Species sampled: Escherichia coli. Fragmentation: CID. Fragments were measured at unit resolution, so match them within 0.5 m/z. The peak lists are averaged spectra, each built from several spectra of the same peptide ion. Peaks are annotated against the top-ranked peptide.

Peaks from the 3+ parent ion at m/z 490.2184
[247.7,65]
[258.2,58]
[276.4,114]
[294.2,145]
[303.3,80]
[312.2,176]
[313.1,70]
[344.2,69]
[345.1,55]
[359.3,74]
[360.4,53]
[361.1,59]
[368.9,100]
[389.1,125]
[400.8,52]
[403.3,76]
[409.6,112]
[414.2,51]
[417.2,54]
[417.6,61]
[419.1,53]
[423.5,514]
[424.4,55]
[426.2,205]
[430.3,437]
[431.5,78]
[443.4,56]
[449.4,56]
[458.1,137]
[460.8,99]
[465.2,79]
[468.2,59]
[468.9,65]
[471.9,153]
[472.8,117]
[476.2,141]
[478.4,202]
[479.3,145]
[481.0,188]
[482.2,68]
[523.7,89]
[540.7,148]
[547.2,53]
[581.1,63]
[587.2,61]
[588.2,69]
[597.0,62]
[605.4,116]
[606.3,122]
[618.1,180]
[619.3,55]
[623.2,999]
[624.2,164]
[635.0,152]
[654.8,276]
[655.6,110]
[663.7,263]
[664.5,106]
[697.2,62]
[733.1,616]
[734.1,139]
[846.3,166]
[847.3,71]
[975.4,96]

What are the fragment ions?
{"623.2": "y5", "733.1": "b8", "423.5": "b9^2", "663.7": "y12^2", "426.2": "y7^2", "618.1": "b7", "312.2": "y5^2", "846.3": "b9", "624.2": "y5 iso1", "540.7": "y10^2", "476.2": "y4-18", "734.1": "b8 iso1", "389.1": "b4", "606.3": "y11^2", "368.9": "y6^2", "975.4": "b10", "523.7": "b11^2", "847.3": "b9 iso1", "247.7": "y4^2", "547.2": "b6"}

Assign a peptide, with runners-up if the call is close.
AADMTGADIEAM(+15.99)TR
Certainty: near certain

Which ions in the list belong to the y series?
y4, y5, y6, y7, y10, y11 and y12.

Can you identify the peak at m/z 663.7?
The peak at m/z 663.7 belongs to y12^2, i.e. the last 12 residues (DMTGADIEAMTR), charge 2+.